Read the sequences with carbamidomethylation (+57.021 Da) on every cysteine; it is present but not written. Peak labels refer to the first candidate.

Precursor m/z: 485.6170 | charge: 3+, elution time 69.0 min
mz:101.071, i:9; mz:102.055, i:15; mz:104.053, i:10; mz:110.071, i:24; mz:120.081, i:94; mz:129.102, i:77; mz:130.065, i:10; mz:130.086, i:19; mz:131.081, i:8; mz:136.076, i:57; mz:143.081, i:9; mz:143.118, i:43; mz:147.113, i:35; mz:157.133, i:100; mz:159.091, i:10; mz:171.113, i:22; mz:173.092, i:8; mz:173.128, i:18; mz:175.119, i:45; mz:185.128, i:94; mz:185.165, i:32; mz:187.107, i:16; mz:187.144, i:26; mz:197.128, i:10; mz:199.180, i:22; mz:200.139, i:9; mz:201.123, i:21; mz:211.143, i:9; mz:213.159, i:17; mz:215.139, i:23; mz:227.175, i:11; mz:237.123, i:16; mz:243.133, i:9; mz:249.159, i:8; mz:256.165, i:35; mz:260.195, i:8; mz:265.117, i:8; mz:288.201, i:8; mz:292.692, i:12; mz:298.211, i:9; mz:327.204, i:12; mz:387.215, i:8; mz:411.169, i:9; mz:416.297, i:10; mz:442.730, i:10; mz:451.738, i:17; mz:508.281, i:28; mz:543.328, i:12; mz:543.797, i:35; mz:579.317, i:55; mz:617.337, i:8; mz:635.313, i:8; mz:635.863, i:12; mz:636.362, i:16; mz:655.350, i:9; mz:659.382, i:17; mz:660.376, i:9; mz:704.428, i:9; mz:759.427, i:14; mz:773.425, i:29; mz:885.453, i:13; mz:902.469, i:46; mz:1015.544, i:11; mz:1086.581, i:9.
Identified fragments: {"imm E": 102.06, "a2": 157.13, "y1": 175.12, "b2": 185.13, "y3-NH3^2": 200.14, "int(AIA)": 256.17, "y2": 288.20, "b3": 298.21, "int(AIAA)": 327.20, "y7^2": 387.22, "y3": 416.30, "y8-H2O^2": 442.73, "y8^2": 451.74, "y9^2": 508.28, "y10^2": 543.80, "y11^2": 579.32, "y12^2": 635.86, "y12^2 13C": 636.36, "y6": 659.38, "y7": 773.43, "y8-NH3": 885.45, "y8": 902.47, "y9": 1015.54, "y10": 1086.58}
Leading candidate: LAIAAIENGADKIR [0.99]
Matched intensity: 45%
Backbone bonds with an ion: 10 of 13
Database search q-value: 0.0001
Order not fixed by the main ion series: L1-A2, G9-D11

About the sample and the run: Peptides were produced with trypsin as the protease.